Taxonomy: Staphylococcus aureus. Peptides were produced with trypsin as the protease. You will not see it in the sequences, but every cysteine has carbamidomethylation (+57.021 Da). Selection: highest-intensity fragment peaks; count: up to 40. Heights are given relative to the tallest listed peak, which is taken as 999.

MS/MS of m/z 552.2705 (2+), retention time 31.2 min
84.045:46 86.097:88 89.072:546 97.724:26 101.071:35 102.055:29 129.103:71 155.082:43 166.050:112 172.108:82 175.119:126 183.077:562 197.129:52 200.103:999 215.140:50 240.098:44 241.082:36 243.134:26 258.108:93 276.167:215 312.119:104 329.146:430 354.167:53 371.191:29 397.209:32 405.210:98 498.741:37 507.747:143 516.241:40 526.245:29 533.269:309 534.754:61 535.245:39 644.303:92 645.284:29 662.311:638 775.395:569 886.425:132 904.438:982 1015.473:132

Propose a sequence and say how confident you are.
AQEIEQETR - very high

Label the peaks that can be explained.
84.05 (imm E-H2O), 86.10 (imm L/I), 101.07 (imm Q), 102.06 (imm E), 172.11 (a2+), 175.12 (y1+), 183.08 (b2-NH3+), 200.10 (b2+), 215.14 (int EI-CO), 240.10 (int QE-H2O), 243.13 (int EI), 258.11 (int QE), 276.17 (y2+), 312.12 (b3-NH3+), 329.15 (b3+), 371.19 (int QEI), 405.21 (y3+), 507.75 (y8-H2O++), 516.24 (y4-NH3+), 533.27 (y4+), 644.30 (y5-H2O+), 645.28 (y5-NH3+), 662.31 (y5+), 775.40 (y6+), 886.43 (y7-H2O+), 904.44 (y7+), 1015.47 (y8-NH3+)

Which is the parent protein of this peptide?
Adenylosuccinate lyase (purB, Q99SX9), residues 59 to 67.

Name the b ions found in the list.
b2 and b3.

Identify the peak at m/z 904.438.
You are looking at y7+ at m/z 904.438, which corresponds to the last 7 residues (EIEQETR), charge 1+.